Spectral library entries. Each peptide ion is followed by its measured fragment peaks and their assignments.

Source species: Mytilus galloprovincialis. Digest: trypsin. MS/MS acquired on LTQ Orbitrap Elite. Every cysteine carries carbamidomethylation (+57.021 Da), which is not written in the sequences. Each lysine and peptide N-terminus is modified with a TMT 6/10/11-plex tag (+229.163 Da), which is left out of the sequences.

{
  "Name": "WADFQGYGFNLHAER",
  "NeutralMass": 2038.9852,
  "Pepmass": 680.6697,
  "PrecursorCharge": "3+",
  "peaks": [[101.071, 90, "imm Q"], [110.071, 222, "imm H"], [120.081, 610, "imm F"], [136.076, 462, "imm Y"], [175.119, 117, "y1"], [177.102, 46], [230.171, 84, "tag ion"], [251.248, 123], [253.241, 101], [257.255, 132], [261.268, 115], [262.119, 56, "int(FN)"], [375.198, 155, "y3"], [416.250, 97, "b1"], [487.286, 126, "b2"], [495.232, 48, "y4-NH3"], [512.257, 215, "y4"], [602.313, 999, "b3"], [625.340, 106, "y5"], [635.332, 55], [689.541, 42], [721.387, 87, "a4"], [739.383, 200, "y6"], [749.381, 190, "b4"], [766.412, 48], [849.444, 98, "a5"], [877.441, 176, "b5"], [886.446, 97, "y7"], [917.436, 75, "b6-NH3"], [934.461, 394, "b6"], [943.474, 306, "y8"], [1083.567, 40], [1106.526, 40], [1137.521, 56, "b8-NH3"], [1163.559, 312, "y10"], [1511.787, 44], [1826.200, 49], [1894.078, 48], [1932.522, 60], [1996.788, 64]]
}
Confidence: 0.99

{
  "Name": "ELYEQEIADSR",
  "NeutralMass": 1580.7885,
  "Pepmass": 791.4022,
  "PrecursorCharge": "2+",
  "peaks": [[136.076, 94, "imm Y"], [158.092, 106, "y1-NH3"], [175.119, 218, "y1"], [230.170, 267, "tag ion"], [245.124, 82, "y2-NH3"], [253.241, 491], [255.261, 436], [257.255, 392], [259.274, 390], [261.268, 553], [262.151, 999, "y2"], [331.218, 149, "a1"], [359.213, 363, "b1"], [472.297, 183, "b2"], [561.299, 148, "y5"], [635.360, 250, "b3"], [758.529, 68], [764.401, 329, "b4"], [818.399, 70, "y7"], [856.084, 70], [892.465, 207, "b5"], [947.436, 90, "y8"], [993.505, 104, "a6"], [1021.502, 411, "b6"], [1110.497, 172, "y9"], [1223.573, 78], [1224.598, 196], [1292.613, 81], [1320.648, 91, "b9"], [1325.144, 69], [1352.624, 149], [1367.241, 69], [1407.644, 71], [1423.674, 254], [1424.669, 897], [1427.690, 289], [1428.666, 149], [1444.434, 75], [1503.121, 70], [1529.554, 71]]
}
Confidence: 0.99

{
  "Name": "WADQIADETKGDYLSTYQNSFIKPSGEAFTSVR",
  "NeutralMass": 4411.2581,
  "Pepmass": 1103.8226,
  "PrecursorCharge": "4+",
  "peaks": [[120.081, 34, "imm F"], [136.076, 47, "imm Y"], [175.119, 100, "y1"], [230.171, 513, "tag ion"], [251.248, 581], [253.242, 562], [253.255, 59], [255.261, 510], [257.256, 345], [259.262, 43], [259.275, 220], [261.269, 483], [388.255, 54, "a1"], [416.250, 118, "b1"], [487.288, 62, "b2"], [602.315, 285, "b3"], [680.372, 109, "y6"], [730.373, 154, "b4"], [843.456, 138, "b5"], [866.438, 36, "y8"], [914.495, 67, "b6"], [953.471, 64, "y9"], [1029.524, 189, "b7"], [1050.522, 999, "y10"], [1158.558, 61, "b8"], [1198.692, 87], [1299.683, 44], [1351.702, 35], [1407.783, 269, "y11"], [1409.779, 53], [1414.031, 37], [1512.832, 55], [1520.854, 47, "y12"], [1553.773, 35], [1632.805, 40], [1667.935, 47, "y13"], [1754.949, 116], [1788.920, 160, "b12"], [1867.984, 47], [2207.166, 116]]
}
Confidence: 0.99

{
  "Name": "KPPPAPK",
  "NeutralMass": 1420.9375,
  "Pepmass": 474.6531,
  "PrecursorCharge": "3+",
  "peaks": [[110.071, 93], [132.142, 35], [167.118, 26], [173.150, 36], [175.156, 25], [188.160, 59], [230.171, 637, "tag ion"], [247.197, 31], [248.181, 38], [251.248, 830], [257.255, 798], [259.262, 81], [261.269, 999], [280.221, 39], [294.219, 28, "b1^2"], [313.243, 41], [315.251, 26], [317.259, 27], [330.271, 39], [351.312, 39], [363.203, 34, "int(PPPA)"], [376.276, 156, "y1"], [386.260, 26], [429.303, 44], [431.305, 30], [455.320, 29, "y2-H2O"], [544.366, 130, "y3"], [559.435, 94, "a1"], [581.345, 26], [587.429, 182, "b1"], [603.345, 31], [641.420, 250, "y4"], [678.399, 32], [733.432, 31], [738.472, 253, "y5"], [835.526, 179, "y6"], [859.603, 70], [863.618, 43], [1127.668, 41], [1284.786, 25]]
}
Confidence: 0.99